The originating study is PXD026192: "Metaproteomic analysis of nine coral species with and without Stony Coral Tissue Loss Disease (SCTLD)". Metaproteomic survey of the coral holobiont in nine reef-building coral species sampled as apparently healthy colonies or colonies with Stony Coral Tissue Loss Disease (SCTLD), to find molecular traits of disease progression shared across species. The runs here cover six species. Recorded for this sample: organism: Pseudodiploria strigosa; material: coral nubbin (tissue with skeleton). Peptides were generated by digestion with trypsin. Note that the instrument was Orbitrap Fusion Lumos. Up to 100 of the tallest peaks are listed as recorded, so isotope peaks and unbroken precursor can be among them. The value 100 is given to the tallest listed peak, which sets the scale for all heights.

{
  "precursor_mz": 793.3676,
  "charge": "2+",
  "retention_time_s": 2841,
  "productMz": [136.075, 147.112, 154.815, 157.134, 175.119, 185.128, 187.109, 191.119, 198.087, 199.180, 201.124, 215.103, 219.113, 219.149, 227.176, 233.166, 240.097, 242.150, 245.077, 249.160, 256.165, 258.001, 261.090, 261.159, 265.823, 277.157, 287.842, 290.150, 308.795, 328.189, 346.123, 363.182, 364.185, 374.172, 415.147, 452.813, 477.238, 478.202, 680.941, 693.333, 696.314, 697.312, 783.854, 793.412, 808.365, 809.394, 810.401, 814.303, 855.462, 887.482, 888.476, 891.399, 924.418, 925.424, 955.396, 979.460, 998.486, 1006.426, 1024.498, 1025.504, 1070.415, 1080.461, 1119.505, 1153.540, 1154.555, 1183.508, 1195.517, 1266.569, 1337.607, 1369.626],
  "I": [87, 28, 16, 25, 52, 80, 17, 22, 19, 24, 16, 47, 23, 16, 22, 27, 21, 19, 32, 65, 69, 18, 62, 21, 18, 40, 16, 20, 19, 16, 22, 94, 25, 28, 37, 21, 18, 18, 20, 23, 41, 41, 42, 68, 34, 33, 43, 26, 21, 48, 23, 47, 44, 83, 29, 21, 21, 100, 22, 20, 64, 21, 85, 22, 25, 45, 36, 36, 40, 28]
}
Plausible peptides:
- LAAFLDM(ox)DENQFR: almost certain, 99%
Modifications: oxidation on M7
Calculated mass: 1584.7242 Da
Explained intensity: 29%
Bond coverage: 8 of 12
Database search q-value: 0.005
Order not shown by the fragments: L1-A2, E9-F12
Labelled peaks:
- 157.134: a(2)+
- 175.119: y(1)+
- 185.128: b(2)+
- 256.165: b(3)+
- 478.202: y(7)++
- 693.333: y(5)+
- 808.365: y(6)+
- 891.399: y(7)-CH4SO+
- 955.396: y(7)+
- 1006.426: y(8)-CH4SO+
- 1070.415: y(8)+
- 1119.505: y(9)-CH4SO+
- 1183.508: y(9)+
- 1337.607: y(11)-CH4SO+